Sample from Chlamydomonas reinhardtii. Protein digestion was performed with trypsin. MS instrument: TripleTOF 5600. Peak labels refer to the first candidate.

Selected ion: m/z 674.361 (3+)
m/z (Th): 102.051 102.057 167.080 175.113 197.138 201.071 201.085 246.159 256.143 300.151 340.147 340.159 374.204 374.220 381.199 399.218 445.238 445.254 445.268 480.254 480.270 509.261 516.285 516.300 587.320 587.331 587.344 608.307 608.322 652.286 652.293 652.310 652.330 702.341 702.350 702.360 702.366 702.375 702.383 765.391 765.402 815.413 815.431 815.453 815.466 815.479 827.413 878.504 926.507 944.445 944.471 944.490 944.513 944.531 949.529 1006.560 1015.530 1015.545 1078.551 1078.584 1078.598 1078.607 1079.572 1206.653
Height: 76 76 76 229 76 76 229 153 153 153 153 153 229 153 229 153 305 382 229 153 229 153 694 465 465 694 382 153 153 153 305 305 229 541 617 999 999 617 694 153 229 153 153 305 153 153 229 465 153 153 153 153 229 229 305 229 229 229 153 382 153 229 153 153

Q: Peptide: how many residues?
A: Peptide length = 20 residues.

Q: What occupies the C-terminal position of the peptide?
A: Arginine, R.

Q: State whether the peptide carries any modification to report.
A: No modifications to list.

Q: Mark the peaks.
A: y2 +AR at 246.159 | y3 +Q at 374.220 | y4 +A at 445.254 | y5 +A at 516.285 | y6 +A at 587.331 | y7 +D at 702.350 | y8 +L at 815.431 | y9 +E at 944.471 | y10 +A at 1015.530 | b5 at 509.261 | b6 +V at 608.322 | y8-H2O++ at 399.218 | internal-PPWVGD at 652.310 | imm(E) at 102.057

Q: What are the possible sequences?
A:
1) GAPPWVGDLLAELDAAAQAR	99%